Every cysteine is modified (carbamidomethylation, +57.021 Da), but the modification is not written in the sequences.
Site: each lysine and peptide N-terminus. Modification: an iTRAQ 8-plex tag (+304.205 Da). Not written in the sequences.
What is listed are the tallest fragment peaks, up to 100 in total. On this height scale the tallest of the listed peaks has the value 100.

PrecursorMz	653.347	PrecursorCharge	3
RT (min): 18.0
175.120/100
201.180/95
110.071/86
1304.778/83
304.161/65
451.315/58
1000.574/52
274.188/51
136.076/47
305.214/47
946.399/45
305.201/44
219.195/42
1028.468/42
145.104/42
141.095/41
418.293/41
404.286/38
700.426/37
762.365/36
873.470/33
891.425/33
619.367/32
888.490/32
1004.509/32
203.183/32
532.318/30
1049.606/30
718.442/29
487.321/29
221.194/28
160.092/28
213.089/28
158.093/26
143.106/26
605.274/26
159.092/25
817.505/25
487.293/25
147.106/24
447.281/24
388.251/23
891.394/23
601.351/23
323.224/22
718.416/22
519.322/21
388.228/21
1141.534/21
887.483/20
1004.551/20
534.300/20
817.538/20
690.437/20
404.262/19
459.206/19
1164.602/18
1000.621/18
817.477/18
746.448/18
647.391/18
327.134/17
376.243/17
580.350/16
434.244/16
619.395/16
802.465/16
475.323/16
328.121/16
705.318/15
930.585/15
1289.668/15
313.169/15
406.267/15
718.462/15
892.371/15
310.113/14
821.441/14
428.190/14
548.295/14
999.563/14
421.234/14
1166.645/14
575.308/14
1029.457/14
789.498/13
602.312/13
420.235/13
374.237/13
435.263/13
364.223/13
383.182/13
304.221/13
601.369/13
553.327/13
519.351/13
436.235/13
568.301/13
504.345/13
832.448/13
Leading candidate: VQSVVIHEGGWGTER (0.99)
Modified residues: only the fixed ones; Cleavages seen: 10 of 14; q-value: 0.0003; Measured neutral mass: 1957.019 Da
Fragment assignments:
175.120	y1
110.071	imm H
304.161	y2
305.214	intact tag
1028.468	y9
404.286	b1
700.426	b4-H2O
762.365	y7
619.367	b3
718.442	b4
158.093	y1-NH3
159.092	imm W
817.505	b5
891.394	y8
1141.534	y10
705.318	y6
930.585	b6
601.369	b3-H2O
504.345	a2

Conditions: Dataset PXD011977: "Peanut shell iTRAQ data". The specimen is from Arachis hypogaea. Recorded for this sample: run type: fraction series; material: shell; extract: high-pH reversed-phase peptide fraction; itraq channels: mixed treatment conditions. Digestion enzyme: trypsin. Instrument: TripleTOF 5600.